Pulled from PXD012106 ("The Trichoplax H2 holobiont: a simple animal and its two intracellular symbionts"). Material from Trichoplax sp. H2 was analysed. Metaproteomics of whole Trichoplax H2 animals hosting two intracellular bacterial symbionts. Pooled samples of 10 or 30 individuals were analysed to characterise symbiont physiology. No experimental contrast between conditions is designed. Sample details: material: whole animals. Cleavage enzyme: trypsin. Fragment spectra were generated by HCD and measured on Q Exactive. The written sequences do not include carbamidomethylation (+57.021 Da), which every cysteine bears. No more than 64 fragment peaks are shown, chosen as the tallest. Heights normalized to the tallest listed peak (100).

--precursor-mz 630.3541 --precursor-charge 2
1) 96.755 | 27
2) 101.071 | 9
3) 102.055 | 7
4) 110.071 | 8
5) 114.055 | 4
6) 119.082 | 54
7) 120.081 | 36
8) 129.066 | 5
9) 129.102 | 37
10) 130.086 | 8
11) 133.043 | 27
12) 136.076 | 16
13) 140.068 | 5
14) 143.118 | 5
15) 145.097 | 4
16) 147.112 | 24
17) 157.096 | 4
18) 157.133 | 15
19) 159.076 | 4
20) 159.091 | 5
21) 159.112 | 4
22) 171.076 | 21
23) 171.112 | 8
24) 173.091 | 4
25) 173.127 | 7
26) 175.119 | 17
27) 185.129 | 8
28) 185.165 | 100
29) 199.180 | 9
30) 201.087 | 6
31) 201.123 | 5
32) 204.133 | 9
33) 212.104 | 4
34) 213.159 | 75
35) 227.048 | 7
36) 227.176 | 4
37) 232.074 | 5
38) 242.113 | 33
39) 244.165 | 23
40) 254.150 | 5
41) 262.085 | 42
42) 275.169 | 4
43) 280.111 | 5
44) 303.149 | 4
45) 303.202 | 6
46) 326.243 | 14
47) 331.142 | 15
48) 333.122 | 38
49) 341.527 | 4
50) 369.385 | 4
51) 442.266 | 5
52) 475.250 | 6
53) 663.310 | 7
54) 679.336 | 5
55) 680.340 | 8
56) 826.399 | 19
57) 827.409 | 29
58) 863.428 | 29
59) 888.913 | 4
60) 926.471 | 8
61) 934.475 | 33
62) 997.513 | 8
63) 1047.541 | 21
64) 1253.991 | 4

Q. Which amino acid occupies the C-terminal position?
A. Lysine (K).

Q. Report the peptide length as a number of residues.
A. 11 amino acid residues.

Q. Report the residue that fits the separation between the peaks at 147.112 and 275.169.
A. The gap equals 128.057 and corresponds to glutamine (Q), which has a residue mass of 128.059.

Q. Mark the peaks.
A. 147.112: y(1)+ +K, 275.169: y(2)+ +Q, 663.310: y(5)+ +DCL, 863.428: y(7)+ +SL, 1047.541: y(9)+ +IA, 213.159: b(2)+ +IV, 326.243: b(3)+ +I, 129.102: y(1)-H2O+, 130.086: y(1)-NH3+, 185.165: a(2)+, 101.071: imm. Q, 133.043: imm. C(cam)

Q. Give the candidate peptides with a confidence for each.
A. IVIASLDCLQK, 99%
Further peaks fit a co-eluting peptide: TCAVFGFGDVGK (2+), giving 204.133: y(2)+, 262.085: b(2)+, 303.202: y(3)+, 333.122: b(3)+, 475.250: y(5)+, 679.336: y(7)+